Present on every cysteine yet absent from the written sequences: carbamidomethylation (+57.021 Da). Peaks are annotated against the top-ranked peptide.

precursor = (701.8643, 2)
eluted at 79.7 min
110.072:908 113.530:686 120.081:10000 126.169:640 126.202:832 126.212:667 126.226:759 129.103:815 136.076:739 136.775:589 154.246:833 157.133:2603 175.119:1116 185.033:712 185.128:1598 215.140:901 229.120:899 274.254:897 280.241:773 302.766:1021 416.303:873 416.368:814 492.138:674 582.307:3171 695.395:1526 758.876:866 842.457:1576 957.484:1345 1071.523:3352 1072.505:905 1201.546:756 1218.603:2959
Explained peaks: [(175.12, "y1 +R"), (582.31, "y4 +YLM"), (695.40, "y5 +L"), (842.46, "y6 +F"), (957.48, "y7 +D"), (1071.52, "y8 +N"), (1218.60, "y9 +F"), (185.13, "b2 +IA"), (157.13, "a2"), (120.08, "imm F"), (136.08, "imm Y")]
Call: IAFNDFLYLMR (0.99)
Modified residues: none; Chemical formula: C67H99N15O16S; Precursor error: +1.8 ppm; Organism: Drosophila melanogaster

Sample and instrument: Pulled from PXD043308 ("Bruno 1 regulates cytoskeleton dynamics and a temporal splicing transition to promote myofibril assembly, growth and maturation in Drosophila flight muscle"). The origin of the sample is Drosophila melanogaster. Enzymatic digestion was performed using trypsin. The instrument in this experiment was Q Exactive HF; ions were fragmented by HCD.